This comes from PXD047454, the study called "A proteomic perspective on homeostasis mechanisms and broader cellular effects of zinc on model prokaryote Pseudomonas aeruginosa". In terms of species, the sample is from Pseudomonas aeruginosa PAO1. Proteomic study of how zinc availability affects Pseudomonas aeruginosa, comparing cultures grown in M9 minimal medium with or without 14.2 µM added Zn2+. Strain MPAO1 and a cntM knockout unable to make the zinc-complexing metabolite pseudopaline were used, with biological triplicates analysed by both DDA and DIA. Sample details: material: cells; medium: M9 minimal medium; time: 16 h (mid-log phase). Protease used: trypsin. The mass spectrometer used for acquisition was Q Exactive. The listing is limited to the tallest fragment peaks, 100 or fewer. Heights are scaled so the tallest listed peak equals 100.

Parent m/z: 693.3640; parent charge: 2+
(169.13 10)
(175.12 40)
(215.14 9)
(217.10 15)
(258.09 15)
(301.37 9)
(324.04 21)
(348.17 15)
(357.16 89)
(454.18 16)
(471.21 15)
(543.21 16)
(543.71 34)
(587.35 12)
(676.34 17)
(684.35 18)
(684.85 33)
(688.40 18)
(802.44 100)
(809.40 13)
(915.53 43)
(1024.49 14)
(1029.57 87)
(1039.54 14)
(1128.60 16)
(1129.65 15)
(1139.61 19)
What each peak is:
ion	m/z
y(1)	175.12
b(2)	258.09
b(3)	357.16
b(4)-NH3	454.18
b(4)	471.21
y(5)	587.35
precursor-NH3++	684.85
y(6)	688.40
y(7)	802.44
y(8)	915.53
y(9)	1029.57
Plausible peptides:
1. C(cam)PVNINTGELIR, near certain
Elemental formula: C58H100N18O19S; Theoretical neutral mass: 1384.7133 Da; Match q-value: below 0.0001; Species: Pseudomonas aeruginosa; Measured neutral mass: 1384.713 Da; Order not shown by the fragments: C1-P2, G8-I11